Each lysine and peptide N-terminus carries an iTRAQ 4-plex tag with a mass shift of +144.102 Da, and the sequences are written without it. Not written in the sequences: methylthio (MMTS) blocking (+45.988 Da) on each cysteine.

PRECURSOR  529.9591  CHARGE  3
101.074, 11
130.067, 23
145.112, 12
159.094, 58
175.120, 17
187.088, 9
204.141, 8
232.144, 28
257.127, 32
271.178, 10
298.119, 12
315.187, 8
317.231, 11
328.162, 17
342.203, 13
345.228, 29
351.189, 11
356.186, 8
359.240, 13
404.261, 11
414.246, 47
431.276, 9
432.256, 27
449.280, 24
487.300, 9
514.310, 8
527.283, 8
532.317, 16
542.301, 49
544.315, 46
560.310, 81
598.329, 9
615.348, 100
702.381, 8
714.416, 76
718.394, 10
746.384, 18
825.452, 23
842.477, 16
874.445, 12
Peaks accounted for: y1 +R (175.12); y3 +AI (359.24); y4 +Q (487.30); y5 +G (544.32); y6 +A (615.35); y7 +V (714.42); y8 +Q (842.48); b1 +S (232.14); b2 +L (345.23); b3 +S (432.26); b4 +Q (560.31); b5 +W (746.38); b6 +Q (874.45); y2-NH3 (271.18); y5-NH3 (527.28); y6-NH3 (598.33); y8-NH3 (825.45); b3-H2O (414.25); b4-H2O (542.30); a1 (204.14); a2 (317.23); a3 (404.26); a4 (532.32); a5 (718.39); imm. W (159.09)
Likeliest peptide: SLSQWQVAGQAIR (prob. 99%)
Chemical formula: C67[13C]3H114N21[15N]O20
Share of listed intensity explained: 78%
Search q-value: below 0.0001
Species: Acidithiobacillus ferrooxidans

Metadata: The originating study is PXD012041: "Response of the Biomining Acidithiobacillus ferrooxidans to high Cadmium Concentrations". The sample was sourced from Acidithiobacillus ferrooxidans ATCC 53993. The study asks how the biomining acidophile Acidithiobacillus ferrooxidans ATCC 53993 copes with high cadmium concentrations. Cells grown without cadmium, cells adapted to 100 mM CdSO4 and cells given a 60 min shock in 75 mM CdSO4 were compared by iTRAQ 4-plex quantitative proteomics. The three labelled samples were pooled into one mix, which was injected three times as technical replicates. Experimental condition: strain: ATCC 53993; material: cells; itraq mix: control (114), adapted to 100 mM CdSO4 (115), 60 min shock in 75 mM CdSO4 (116). Digest: trypsin. Instrument: TripleTOF 5600.